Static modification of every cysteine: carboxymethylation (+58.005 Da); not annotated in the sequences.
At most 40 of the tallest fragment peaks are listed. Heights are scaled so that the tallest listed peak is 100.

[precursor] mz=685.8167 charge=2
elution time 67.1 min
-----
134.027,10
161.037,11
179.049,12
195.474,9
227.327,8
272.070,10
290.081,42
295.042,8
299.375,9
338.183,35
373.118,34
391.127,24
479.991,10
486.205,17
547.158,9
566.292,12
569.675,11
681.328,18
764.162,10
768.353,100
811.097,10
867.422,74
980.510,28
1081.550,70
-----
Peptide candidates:
1. CQTLVSDIDYR	99%
Bonds covered: 7 of 10 | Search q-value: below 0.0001 | Observed mass: 1369.619 Da
Peak labels:
338.183  y2
566.292  y4
681.328  y5
768.353  y6
867.422  y7
980.510  y8
1081.550  y9
290.081  b2
391.127  b3
272.070  b2-H2O
373.118  b3-H2O
486.205  b4-H2O
134.027  a1

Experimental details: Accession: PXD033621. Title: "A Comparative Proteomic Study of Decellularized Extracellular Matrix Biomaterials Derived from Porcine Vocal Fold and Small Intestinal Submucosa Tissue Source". The sample comes from Sus scrofa. The sample was digested using trypsin. Note that the instrument was Orbitrap Fusion.